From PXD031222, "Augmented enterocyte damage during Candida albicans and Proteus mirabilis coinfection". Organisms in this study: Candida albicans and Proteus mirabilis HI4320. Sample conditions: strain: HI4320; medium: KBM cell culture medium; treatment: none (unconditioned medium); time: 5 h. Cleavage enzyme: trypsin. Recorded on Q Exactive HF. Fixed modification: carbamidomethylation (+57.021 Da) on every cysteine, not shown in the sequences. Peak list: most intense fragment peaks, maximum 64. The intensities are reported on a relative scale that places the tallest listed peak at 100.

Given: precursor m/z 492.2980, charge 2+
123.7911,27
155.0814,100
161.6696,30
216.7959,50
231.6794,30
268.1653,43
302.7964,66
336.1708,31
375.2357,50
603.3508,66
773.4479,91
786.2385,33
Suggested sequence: LPGILDLSR (near certain)
PTMs: none; Molecular formula: C44H78N12O13; Calculated monoisotopic mass: 982.5811 Da; Error: +0.3 ppm; Bond coverage: 4 of 8; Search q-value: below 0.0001; Source protein: Succinate dehydrogenase flavoprotein subunit (sdhA, B4ESQ7); Stretches of unproven order: L1-P2, L5-D6, L7-R9
Interpreted peaks:
123.7911,27 (n/a)
155.0814,100 (int(PG))
161.6696,30 (n/a)
216.7959,50 (n/a)
231.6794,30 (n/a)
268.1653,43 (b3)
302.7964,66 (n/a)
336.1708,31 (n/a)
375.2357,50 (y3)
603.3508,66 (y5)
773.4479,91 (y7)
786.2385,33 (n/a)